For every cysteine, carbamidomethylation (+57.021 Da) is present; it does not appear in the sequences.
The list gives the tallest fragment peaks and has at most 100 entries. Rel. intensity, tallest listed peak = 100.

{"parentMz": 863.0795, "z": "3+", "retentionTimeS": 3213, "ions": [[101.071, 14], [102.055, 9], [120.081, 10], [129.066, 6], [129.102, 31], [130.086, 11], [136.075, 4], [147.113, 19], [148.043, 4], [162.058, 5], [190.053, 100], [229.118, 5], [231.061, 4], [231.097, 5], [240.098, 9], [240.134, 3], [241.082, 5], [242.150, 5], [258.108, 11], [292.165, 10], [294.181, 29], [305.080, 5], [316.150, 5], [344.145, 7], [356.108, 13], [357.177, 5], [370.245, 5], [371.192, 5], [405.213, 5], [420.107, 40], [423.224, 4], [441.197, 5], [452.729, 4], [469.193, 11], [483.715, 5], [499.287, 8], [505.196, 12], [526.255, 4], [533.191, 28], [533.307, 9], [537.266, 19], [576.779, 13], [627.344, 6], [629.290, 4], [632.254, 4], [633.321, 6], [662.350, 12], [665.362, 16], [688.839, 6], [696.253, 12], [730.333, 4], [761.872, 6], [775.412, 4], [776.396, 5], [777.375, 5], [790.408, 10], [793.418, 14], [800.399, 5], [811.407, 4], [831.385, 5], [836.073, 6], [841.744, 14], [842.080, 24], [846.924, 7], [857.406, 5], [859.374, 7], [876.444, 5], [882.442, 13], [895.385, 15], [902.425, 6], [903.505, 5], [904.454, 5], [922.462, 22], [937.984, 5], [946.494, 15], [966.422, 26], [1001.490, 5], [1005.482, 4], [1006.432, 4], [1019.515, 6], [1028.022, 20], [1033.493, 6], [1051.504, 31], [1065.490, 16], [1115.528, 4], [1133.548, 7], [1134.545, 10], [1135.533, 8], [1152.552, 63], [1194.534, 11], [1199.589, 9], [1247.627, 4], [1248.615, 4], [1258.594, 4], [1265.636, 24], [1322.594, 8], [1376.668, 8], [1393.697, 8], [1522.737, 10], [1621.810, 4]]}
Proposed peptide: [+42.0106]-M[+15.9949]DDIYKAAVEQLTEEQKNEFK - very strong
Mods: acetylation on the N-terminus and oxidation on M1; Chemical formula: C112H175N27O41S; Calculated monoisotopic mass: 2586.2159 Da; Bond coverage: 20 of 20; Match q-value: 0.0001; Protein: Troponin C, slow skeletal and cardiac muscles (TNNC1, P63316); Location: 1-21; Taxon: Homo sapiens; Neutral mass: 2586.217 Da; Order taken from the database: none
Peaks accounted for:
147.113	y(1)
294.181	y(2)
423.224	y(3)
537.266	y(4)
665.362	y(5)
793.418	y(6)
922.462	y(7)
1051.504	y(8)
526.255	y(8)^2
1152.552	y(9)
576.779	y(9)^2
1265.636	y(10)
633.321	y(10)^2
1393.697	y(11)
1522.737	y(12)
761.872	y(12)^2
1621.810	y(13)
811.407	y(13)^2
846.924	y(14)^2
882.442	y(15)^2
946.494	y(16)^2
1028.022	y(17)^2
1199.589	y(20)^2
190.053	b(1)
305.080	b(2)
420.107	b(3)
533.191	b(4)
696.253	b(5)
895.385	b(7)
966.422	b(8)
483.715	b(8)^2
1065.490	b(9)
1194.534	b(10)
1322.594	b(11)
129.102	y(1)-H2O
130.086	y(1)-NH3
405.213	y(3)-H2O
775.412	y(6)-H2O
776.396	y(6)-NH3
904.454	y(7)-H2O
452.729	y(7)-H2O^2
1033.493	y(8)-H2O
1134.545	y(9)-H2O
1135.533	y(9)-NH3
1247.627	y(10)-H2O
1248.615	y(10)-NH3
1376.668	y(11)-NH3
688.839	y(11)-NH3^2
937.984	y(16)-NH3^2
1019.515	y(17)-NH3^2
241.082	b(2)-CH4SO
356.108	b(3)-CH4SO
469.193	b(4)-CH4SO
632.254	b(5)-CH4SO
831.385	b(7)-CH4SO
902.425	b(8)-CH4SO
1001.490	b(9)-CH4SO
1258.594	b(11)-CH4SO
162.058	a(1)
505.196	a(4)
841.744	parent-CH4SO^3
857.406	parent-NH3^3
229.118	internal-DI
231.061	internal-DD
231.097	internal-TE
240.098	internal-EQ-H2O
242.150	internal-QL
258.108	internal-EQ
292.165	internal-YK
344.145	internal-DDI
357.177	internal-VEQ
370.245	internal-KAAV
371.192	internal-EQL
101.071	imm(Q)
102.055	imm(E)
120.081	imm(F)
136.075	imm(Y)
842.080	parent-CH4SO^3 isotope

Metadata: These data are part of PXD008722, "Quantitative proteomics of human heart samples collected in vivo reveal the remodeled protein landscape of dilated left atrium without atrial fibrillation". This one is from Homo sapiens. Sample conditions: material: right atrium biopsy; clinical group: mitral valve regurgitation; fraction: 7. Digestion protease: trypsin. The peptide ions were fragmented by HCD; the mass spectrometer was Q Exactive.